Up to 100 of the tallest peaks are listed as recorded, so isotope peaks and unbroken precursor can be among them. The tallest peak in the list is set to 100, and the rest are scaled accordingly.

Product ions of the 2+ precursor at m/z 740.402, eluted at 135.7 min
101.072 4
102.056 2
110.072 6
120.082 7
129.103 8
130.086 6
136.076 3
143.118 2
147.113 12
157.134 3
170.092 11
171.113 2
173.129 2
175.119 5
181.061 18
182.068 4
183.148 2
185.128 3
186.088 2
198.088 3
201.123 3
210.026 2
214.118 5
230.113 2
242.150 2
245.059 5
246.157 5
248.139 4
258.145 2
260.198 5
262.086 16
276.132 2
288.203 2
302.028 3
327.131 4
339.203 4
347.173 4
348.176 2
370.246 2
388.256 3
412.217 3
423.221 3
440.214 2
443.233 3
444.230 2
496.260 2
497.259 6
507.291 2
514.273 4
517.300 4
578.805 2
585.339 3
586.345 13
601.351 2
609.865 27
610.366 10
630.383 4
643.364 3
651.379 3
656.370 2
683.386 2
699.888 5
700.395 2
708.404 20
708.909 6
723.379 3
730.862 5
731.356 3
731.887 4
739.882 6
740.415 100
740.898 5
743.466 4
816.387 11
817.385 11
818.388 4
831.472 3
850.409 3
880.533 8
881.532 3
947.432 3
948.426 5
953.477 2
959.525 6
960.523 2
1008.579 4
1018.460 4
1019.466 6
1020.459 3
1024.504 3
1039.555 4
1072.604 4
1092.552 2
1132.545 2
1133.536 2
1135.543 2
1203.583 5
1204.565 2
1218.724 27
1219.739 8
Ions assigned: y1 at 147.113 | y2 at 260.198 | y3 at 388.256 | y4 at 517.300 | y5 at 630.383 | y6 at 743.466 | y7 at 880.533 | y8 at 1008.579 | y10 at 1218.724 | y10²⁺ at 609.865 | y11²⁺ at 683.386 | b2 at 262.086 | b9 at 1092.552 | y1-H2O at 129.103 | y1-NH3 at 130.086 | y3-H2O at 370.246 | y10-NH3²⁺ at 601.351 | y11-CH4SO²⁺ at 651.379 | b2-CH4SO at 198.088 | b2-NH3 at 245.059 | b10-NH3 at 1203.583 | precursor-CH4SO²⁺ at 708.404 | precursor-NH3²⁺ at 731.887 | int PLQ at 339.203 | Imm-Q at 101.072 | Imm-E at 102.056 | Imm-H at 110.072 | y10²⁺ M+1 at 610.366 | precursor-CH4SO²⁺ M+1 at 708.909 | y7 M+1 at 881.532
Interpretation: NM(ox)PLQHLLEQIK
Reliability: 0.99
Matched intensity: 36%; Protein: Desmoplakin (DSP, P15924); Order not shown by the fragments: P3-L4

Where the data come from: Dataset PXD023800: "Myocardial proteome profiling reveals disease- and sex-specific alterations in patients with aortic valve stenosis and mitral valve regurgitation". The sample material stems from Homo sapiens. Experimental condition: run type: pooled QC; method: Q Exactive HF-X, label-free data-dependent acquisition, unfractionated. Cleavage enzyme: trypsin. Note that fragmentation was by HCD.